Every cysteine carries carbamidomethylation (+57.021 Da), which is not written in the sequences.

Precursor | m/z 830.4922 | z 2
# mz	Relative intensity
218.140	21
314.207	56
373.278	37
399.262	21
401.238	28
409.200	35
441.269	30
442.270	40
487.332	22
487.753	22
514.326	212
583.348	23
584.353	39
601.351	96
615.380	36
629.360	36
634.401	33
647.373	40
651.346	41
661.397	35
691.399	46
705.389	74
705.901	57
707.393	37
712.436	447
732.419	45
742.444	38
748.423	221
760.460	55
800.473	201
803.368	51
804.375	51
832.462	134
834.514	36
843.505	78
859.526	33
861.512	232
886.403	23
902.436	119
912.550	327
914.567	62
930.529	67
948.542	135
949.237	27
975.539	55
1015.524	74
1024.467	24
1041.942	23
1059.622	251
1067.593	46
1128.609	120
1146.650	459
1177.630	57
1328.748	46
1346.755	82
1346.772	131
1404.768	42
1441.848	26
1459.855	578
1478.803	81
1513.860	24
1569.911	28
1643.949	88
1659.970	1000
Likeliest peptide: TVLK[Lactyl]SFLSPNQILK (prob. 0.75) or another sequence or form (prob. 0.25)
Peak labels: 373.28 y3 | 615.38 y5 | 712.44 y6 | 912.55 y8 | 1059.62 y9 | 1146.65 y10 | 1346.77 y11 | 1459.86 y12 | 314.21 b3 | 514.33 b4 | 601.35 b5 | 748.42 b6 | 861.51 b7 | 948.54 b8 | 1513.86 b13 | 1328.75 y11-H2O | 1441.85 y12-H2O | 583.35 b5-H2O | 843.51 b7-H2O | 930.53 b8-H2O | 1659.97 precursor | 401.24 internal LK[Lactyl]S

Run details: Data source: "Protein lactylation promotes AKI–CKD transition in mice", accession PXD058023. This sample is of Mus musculus origin. Sample details: material: kidney. Enzyme used for proteolysis: trypsin. MS used: timsTOF Pro. The software merged each recognised isotope cluster into one peak at charge 1.